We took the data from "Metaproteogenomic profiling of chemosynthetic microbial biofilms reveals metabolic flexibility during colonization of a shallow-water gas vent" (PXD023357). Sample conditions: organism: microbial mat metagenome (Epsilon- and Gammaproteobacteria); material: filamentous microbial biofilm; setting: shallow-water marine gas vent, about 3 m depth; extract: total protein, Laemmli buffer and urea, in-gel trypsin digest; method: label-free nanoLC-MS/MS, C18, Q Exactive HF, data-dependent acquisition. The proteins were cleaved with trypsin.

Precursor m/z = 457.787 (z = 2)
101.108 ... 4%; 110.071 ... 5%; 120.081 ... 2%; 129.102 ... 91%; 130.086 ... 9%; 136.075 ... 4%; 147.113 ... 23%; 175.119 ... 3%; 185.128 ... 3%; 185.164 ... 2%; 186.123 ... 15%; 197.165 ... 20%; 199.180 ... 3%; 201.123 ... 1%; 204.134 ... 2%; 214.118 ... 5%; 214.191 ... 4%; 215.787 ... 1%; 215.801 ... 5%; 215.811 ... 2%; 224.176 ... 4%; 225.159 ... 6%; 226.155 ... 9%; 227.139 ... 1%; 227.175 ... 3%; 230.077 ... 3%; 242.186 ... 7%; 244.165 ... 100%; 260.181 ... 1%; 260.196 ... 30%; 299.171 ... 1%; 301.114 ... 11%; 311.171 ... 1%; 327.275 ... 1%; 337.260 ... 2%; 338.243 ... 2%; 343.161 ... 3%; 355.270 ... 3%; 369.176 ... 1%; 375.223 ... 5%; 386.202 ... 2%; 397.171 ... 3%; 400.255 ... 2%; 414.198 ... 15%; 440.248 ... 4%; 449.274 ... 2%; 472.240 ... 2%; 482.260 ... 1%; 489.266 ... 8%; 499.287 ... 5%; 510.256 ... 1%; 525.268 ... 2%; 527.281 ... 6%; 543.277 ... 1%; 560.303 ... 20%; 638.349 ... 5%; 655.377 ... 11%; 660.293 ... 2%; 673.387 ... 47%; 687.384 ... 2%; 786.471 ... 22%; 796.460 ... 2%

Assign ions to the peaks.
a_1 = 101.108 | y_1-H2O = 129.102 | y_1-NH3 = 130.086 | y_1 = 147.113 | a_2 = 214.191 | b_2-H2O = 224.176 | b_2-NH3 = 225.159 | b_2 = 242.186 | y_2 = 260.196 | internal-LAN = 299.171 | internal-AND = 301.114 | a_3 = 327.275 | b_3-H2O = 337.260 | b_3-NH3 = 338.243 | internal-NDL = 343.161 | b_3 = 355.270 | y_3 = 375.223 | internal-LAND = 414.198 | precursor-NH3++ = 449.274 | y_4-NH3 = 472.240 | y_4 = 489.266 | y_5-NH3 = 543.277 | y_5 = 560.303 | b_6-NH3 = 638.349 | b_6 = 655.377 | y_6 = 673.387 | y_7 = 786.471

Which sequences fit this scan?
KILANDLK (confidence 99%)

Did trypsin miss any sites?
1, C-terminal to K1.

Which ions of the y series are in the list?
y1, y2, y3, y4, y5, y6 and y7.

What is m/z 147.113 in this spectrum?
m/z 147.113: y_1, the last residue (K), charge 1+.

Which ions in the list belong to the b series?
b2, b3 and b6.